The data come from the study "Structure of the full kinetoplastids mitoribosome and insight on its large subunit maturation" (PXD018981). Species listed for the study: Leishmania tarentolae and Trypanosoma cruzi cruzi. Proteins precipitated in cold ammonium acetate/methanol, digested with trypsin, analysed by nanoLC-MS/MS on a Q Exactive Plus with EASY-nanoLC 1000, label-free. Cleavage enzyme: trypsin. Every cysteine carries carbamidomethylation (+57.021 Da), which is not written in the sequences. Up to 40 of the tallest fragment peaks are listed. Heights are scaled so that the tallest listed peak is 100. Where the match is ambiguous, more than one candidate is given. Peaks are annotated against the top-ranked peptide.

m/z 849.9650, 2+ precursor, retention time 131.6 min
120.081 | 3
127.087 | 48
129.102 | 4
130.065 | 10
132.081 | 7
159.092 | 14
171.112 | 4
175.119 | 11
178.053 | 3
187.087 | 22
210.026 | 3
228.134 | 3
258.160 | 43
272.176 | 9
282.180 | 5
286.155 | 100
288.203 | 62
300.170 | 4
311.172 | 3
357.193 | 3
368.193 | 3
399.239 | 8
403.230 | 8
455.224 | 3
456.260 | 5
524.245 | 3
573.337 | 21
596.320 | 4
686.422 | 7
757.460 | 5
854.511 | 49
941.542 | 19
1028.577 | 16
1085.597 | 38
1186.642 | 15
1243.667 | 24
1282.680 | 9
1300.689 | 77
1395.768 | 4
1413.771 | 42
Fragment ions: nothing assigned
Match: no reliable match